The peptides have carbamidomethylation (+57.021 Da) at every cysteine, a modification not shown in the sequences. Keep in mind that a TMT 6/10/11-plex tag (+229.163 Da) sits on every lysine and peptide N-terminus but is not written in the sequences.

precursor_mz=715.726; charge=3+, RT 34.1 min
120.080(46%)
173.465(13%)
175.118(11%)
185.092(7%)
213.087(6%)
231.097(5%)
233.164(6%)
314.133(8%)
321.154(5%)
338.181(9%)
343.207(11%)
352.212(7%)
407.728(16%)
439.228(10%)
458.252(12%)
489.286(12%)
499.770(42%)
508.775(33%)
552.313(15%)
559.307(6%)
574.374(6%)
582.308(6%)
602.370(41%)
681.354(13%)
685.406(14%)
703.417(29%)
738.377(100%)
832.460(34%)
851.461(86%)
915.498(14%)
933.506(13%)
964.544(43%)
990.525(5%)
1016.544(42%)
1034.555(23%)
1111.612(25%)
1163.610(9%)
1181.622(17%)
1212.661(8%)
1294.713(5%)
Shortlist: {"TTGITETTFIIGELTYR": 0.99}
Modifications: only the fixed ones | Molecular formula: C94[13C]4H158N21[15N]O31 | Calculated mass: 2144.1568 Da | Explained intensity: 79% | Organism: Chaetomium thermophilum | Observed mass: 2144.156 Da | Residues whose order the peaks leave open: T1-G3
Fragment assignments: y6+ at 738.377 | y7+ at 851.461 | imm(F) at 120.080 | y8+ at 964.544 | b8-H2O+ at 1016.544 | b4+ at 602.370 | b6+ at 832.460 | b5+ at 703.417 | y9+ at 1111.612 | b8+ at 1034.555 | b9+ at 1181.622 | y4+ at 552.313 | b7-H2O+ at 915.498 | b5-H2O+ at 685.406 | y5+ at 681.354 | b7+ at 933.506 | b3+ at 489.286 | y1+ at 175.118 | y3+ at 439.228 | b9-H2O+ at 1163.610 | y2+ at 338.181 | y10+ at 1212.661 | TE-H2O internal at 213.087 | a4+ at 574.374 | TE internal at 231.097 | b10+ at 1294.713 | y2-NH3+ at 321.154

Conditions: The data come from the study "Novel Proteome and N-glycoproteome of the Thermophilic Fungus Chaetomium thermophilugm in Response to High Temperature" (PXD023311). Origin (species): Thermochaetoides thermophila. Experimental condition: strain: CGMCC 3.17990; material: mycelium; medium: CCM medium; time: 3 days growth; temperature: 30, 50 and 55 °C mixed in one TMT set; fraction: 11. Enzyme used for proteolysis: trypsin. Mass spectrometer Q Exactive Plus, fragmentation HCD.